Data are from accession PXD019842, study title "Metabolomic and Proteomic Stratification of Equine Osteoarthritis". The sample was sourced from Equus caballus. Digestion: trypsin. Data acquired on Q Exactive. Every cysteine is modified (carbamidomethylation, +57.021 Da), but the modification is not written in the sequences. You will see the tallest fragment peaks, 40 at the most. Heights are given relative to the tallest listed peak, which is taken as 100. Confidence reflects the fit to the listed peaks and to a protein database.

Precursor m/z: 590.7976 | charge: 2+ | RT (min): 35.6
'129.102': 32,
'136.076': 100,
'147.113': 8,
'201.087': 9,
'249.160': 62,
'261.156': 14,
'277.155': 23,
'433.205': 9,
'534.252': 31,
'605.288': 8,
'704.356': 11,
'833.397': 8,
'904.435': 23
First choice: YLAEVATGDNK
Confidence: very strong
Modifications: none | Calculated monoisotopic mass: 1179.5772 Da | Bond coverage: 8 of 10 | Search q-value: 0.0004 | Precursor neutral mass: 1179.581 Da | Stretches of unproven order: Y1-L2, G8-D9
Fragment matches:
y1-H2O	129.102
immonium Y	136.076
y1	147.113
AE internal	201.087
a2	249.160
y2	261.156
b2	277.155
y4	433.205
y5	534.252
y6	605.288
y7	704.356
y8	833.397
y9	904.435